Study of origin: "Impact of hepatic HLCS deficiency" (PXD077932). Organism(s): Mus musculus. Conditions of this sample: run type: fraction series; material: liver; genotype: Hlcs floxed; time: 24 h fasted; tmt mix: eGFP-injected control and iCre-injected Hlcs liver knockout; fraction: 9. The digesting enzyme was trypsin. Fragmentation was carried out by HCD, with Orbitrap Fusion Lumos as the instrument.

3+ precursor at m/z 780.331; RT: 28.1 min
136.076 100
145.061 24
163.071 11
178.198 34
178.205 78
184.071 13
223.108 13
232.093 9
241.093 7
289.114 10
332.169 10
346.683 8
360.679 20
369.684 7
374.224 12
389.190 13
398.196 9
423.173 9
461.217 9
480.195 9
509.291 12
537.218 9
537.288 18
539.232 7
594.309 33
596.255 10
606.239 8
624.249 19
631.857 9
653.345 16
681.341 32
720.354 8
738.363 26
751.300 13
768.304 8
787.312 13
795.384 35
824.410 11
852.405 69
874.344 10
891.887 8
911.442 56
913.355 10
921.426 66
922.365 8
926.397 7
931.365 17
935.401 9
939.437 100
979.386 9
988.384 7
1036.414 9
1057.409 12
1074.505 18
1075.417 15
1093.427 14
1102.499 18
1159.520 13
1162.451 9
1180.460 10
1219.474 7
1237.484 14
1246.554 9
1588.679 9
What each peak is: 374.224 is b2, 537.288 is b3, 594.309 is b4, 681.341 is b5, 738.363 is b6, 795.384 is b7, 624.249 is y9-H2O, 787.312 is y10-H2O, 874.344 is y11-H2O, 931.365 is y12-H2O, 988.384 is y13-H2O, 720.354 is b6-H2O, 509.291 is a3, 653.345 is a5, 232.093 is GSS internal, 289.114 is SGGS internal, 136.076 is Imm-Y
Potential peptides:
1. [TMT6plex]-GSYGSGGSSYGSGGGSYGSGGGGGGH 60%
Precursor neutral mass: 2337.971 Da